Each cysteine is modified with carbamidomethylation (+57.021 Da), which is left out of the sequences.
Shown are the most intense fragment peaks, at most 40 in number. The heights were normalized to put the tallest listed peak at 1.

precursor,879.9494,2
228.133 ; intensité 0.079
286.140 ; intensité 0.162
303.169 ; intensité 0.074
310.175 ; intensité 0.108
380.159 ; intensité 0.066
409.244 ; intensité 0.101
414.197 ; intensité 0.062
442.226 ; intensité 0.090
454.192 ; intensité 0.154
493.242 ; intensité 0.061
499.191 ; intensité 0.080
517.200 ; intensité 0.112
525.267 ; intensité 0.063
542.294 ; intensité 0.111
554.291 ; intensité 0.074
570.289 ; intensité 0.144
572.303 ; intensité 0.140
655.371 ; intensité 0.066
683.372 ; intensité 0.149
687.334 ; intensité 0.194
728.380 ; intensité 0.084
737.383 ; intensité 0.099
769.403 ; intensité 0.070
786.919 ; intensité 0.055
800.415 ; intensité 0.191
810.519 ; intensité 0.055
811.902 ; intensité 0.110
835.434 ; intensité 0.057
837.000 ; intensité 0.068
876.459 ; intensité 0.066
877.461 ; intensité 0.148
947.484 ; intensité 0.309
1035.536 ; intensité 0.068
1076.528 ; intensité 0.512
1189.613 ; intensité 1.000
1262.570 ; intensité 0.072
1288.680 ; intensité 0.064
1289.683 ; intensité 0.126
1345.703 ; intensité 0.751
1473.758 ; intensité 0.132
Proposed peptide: GEVQGVLEFIDYVYK [99%]
Modifications: none | Molecular formula: C83H123N17O25 | Monoisotopic mass: 1757.8876 Da | Precursor error: -1.9 ppm | Intensity explained: 75% | Precursor neutral mass: 1757.884 Da
Marked peaks: internal VQ 228.133; b(3) 286.140; y(2) 310.175; y(3) 409.244; b(4) 414.197; b(5)-NH3 454.192; a(6) 542.294; b(6) 570.289; y(4) 572.303; b(7) 683.372; y(5) 687.334; y(12)-H2O 2+ 728.380; y(12) 2+ 737.383; y(13) 2+ 786.919; y(6) 800.415; y(7) 947.484; y(8) 1076.528; y(9) 1189.613; y(10) 1288.680; y(11) 1345.703; y(12) 1473.758

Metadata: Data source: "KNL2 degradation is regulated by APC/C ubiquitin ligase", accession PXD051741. The sample derives from Arabidopsis thaliana. The sample: extract: IgG bead affinity purification, in-gel tryptic digest. Proteins were subjected to digestion with trypsin. Acquired on maXis.